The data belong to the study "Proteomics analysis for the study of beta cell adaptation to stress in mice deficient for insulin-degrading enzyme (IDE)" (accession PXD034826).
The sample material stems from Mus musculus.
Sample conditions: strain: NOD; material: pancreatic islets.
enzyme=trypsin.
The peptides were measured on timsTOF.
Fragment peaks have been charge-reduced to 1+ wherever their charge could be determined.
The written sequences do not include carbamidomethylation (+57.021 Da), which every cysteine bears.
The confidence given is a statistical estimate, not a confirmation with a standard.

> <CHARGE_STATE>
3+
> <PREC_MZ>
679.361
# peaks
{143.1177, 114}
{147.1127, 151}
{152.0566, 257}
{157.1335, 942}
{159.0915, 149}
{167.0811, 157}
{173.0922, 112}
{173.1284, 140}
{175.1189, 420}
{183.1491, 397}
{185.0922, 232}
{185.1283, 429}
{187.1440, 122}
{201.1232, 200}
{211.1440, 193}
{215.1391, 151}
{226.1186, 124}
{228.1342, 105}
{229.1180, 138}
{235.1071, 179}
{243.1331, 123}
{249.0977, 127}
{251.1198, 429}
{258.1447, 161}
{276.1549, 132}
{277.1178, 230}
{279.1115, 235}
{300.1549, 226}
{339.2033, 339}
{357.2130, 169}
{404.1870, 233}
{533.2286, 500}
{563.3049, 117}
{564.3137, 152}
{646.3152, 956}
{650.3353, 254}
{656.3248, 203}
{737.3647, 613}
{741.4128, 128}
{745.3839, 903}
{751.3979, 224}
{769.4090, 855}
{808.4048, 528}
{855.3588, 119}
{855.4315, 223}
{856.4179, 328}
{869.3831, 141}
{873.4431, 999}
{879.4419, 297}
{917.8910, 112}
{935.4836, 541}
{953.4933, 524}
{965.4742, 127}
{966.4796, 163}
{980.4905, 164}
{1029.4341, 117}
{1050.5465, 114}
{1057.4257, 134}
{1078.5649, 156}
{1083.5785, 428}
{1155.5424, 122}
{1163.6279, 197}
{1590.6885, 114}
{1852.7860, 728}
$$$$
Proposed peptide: KLDPDSIPSPIQVIENDR
Chance of being right: 0.99
PTMs: none; Formula: C88H146N24O31; Intensity explained: 55%; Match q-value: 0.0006; Protein match: SEC24 homolog D, COPII coat complex component (Sec24d, Q6NXL1); Location: 258-275
Interpreted peaks: 175.12 -> y1 | 404.19 -> y3 | 533.23 -> y4 | 646.32 -> y5 | 745.38 -> y6 | 873.44 -> y7 | 1083.58 -> y9 | 357.21 -> b3 | 656.32 -> b6 | 769.41 -> b7 | 953.49 -> b9 | 1050.55 -> b10 | 1163.63 -> b11 | 855.43 -> y7-H2O | 856.42 -> y7-NH3 | 339.20 -> b3-H2O | 751.40 -> b7-H2O | 935.48 -> b9-H2O | 741.41 -> a7 | 167.08 -> int PS-H2O | 173.13 -> int SI-CO | 183.15 -> int IP-CO | 185.09 -> int PS | 201.12 -> int SI | 211.14 -> int IP | 215.14 -> int IE-CO | 228.13 -> int QV | 229.12 -> int LD | 243.13 -> int IE